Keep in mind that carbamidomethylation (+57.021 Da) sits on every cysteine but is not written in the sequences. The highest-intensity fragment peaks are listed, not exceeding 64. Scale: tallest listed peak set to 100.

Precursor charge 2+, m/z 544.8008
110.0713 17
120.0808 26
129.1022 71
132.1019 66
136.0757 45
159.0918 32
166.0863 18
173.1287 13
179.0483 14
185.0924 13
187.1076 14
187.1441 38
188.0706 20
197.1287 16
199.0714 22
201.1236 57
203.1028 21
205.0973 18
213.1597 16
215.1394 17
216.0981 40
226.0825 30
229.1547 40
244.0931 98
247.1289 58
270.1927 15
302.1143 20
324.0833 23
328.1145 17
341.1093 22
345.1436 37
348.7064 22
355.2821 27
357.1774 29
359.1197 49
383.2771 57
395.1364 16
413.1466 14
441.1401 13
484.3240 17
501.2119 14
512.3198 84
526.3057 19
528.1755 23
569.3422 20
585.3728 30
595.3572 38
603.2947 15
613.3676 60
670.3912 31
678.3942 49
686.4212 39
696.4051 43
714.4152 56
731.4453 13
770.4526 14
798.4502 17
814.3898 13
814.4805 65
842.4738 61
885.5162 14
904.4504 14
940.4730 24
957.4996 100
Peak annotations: y1 (132.1019); y2 (247.1289); b2 (270.1927); TQD internal (345.1436); b6-H2O 2+ (348.7064); a3 (355.2821); y3-H2O (357.1774); b3 (383.2771); a4 (484.3240); b4 (512.3198); a5 (585.3728); b5-H2O (595.3572); b5 (613.3676); a6 (686.4212); b6-H2O (696.4051); b6 (714.4152); a7 (814.4805); b7 (842.4738); b8-NH3 (940.4730); b8 (957.4996)
Peptide matches:
  RIIETTQDL (prob. 99%)
Modifications: none
Formula: C46H81N13O17
Calculated mass: 1087.5873 Da
Matched intensity: 45%
Backbone bonds with an ion: 7 of 8
Neutral mass: 1087.587 Da

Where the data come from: This one is from Caenorhabditis elegans. Conditions of this sample: strain: syp-4::ha(ie29); gfp::cosa-1(meIs8); genotype: HA-tagged SYP-4, GFP-tagged COSA-1; material: meiotic nuclei from germline; time: young adult (48 hours after L1); medium: peptone-enriched nematode growth medium with E. coli OP50; treatment: bait: anti-HA antibody (SYP-4::HA); extract: anti-HA immunoprecipitation, in-gel digestion. The protease here was chymotrypsin.